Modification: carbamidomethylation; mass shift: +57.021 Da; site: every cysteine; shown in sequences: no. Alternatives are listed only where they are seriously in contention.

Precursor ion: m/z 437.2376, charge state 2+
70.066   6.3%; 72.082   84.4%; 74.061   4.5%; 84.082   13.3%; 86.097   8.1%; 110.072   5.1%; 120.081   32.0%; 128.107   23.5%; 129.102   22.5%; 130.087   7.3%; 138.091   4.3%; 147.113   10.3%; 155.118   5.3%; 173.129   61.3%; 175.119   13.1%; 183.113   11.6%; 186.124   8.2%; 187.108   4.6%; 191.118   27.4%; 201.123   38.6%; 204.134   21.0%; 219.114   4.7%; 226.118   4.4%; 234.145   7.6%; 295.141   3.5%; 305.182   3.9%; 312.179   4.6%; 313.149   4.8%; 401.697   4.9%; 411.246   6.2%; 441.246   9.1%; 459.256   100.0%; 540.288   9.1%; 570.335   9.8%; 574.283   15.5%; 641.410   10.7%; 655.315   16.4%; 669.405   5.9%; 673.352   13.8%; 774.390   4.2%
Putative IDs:
- VTVDPGASK (prob. 99%)
PTMs: none
Molecular formula: C37H64N10O14
Calculated monoisotopic mass: 872.4603 Da
Precursor mass error: +0.3 ppm
Explained intensity: 64%
Backbone bonds with an ion: 6 of 8
Protein: Electron transfer flavoprotein subunit beta (fixA, Q0RDG6)
Position in protein: 147-155
Species: Frankia alni
Measured neutral mass: 872.461 Da
Peak labels:
y1	147.113
y2	234.145
y3	305.182
y5	459.256
y6	574.283
y7	673.352
b2	201.123
y1-H2O	129.102
y1-NH3	130.087
y5-H2O	441.246
b2-H2O	183.113
a2	173.129
int PGA	226.118
int PGAS	313.149
immonium P	70.066
immonium V	72.082
immonium T	74.061
immonium K-NH3	84.082

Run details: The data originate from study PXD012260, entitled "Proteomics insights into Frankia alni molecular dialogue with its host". The sample material stems from Frankia alni ACN14a. Experimental condition: strain: ACN14a. The proteins had been digested by trypsin. Note that the instrument was Q Exactive.